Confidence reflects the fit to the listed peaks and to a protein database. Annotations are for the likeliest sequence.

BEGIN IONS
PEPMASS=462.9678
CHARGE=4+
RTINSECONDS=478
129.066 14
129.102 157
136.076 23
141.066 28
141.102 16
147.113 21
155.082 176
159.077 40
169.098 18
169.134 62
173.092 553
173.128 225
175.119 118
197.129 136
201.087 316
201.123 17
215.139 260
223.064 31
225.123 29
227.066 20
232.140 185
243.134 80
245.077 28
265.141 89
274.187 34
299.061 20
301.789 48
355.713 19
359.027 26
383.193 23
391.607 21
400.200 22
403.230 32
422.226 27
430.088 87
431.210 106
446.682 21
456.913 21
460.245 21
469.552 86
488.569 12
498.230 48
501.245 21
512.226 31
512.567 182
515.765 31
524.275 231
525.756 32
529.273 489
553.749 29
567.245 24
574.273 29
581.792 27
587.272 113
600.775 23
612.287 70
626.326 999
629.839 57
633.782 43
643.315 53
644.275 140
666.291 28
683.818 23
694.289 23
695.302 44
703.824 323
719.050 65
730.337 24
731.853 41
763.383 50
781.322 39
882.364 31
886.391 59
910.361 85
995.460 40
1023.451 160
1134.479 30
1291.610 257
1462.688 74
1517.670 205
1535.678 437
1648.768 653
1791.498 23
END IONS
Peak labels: 141.102 internal PA-CO | 169.098 internal PA | 173.092 a2 | 175.119 y1 | 201.087 b2 | 215.139 internal EL-CO | 225.123 internal EL-H2O | 227.066 internal ED-H2O | 232.140 y2 | 243.134 internal EL | 245.077 internal ED | 265.141 y5^2 | 422.226 internal QRH | 431.210 y11^3 | 460.245 y8^2 | 469.552 y12^3 | 512.567 y13^3 | 515.765 y9-NH3^2 | 524.275 y9^2 | 529.273 y5 | 581.792 y10^2 | 626.326 y6 | 703.824 y12^2 | 763.383 y7 | 1291.610 y11 | 1517.670 y13-H2O | 1535.678 y13 | 1648.768 y14
Call: AELEDEDQRHPPAEGR (secure)
Mods: none; Backbone bonds with an ion: 12 of 15; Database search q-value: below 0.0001; Protein match: TFIID subunit TAF5 NTD2 domain-containing protein (SMACR_04450, A0A8S8ZYJ8); Position in protein: 304-319; Organism: Sordaria macrospora; Stretches of unproven order: A1-E2, P12-E14

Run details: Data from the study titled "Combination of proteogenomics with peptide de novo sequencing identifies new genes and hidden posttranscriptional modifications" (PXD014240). Sample organism: Sordaria macrospora. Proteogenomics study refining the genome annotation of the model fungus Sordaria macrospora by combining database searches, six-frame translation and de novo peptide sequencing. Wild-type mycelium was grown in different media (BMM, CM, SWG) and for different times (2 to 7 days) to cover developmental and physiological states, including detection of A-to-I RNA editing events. Experimental condition: strain: R19027 (wild type); genotype: wild type; genome: PRJNA391581; material: mycelium; time: 7 days; medium: BMM liquid medium; method: trypsin digestion, pH 8. Proteins were digested with trypsin.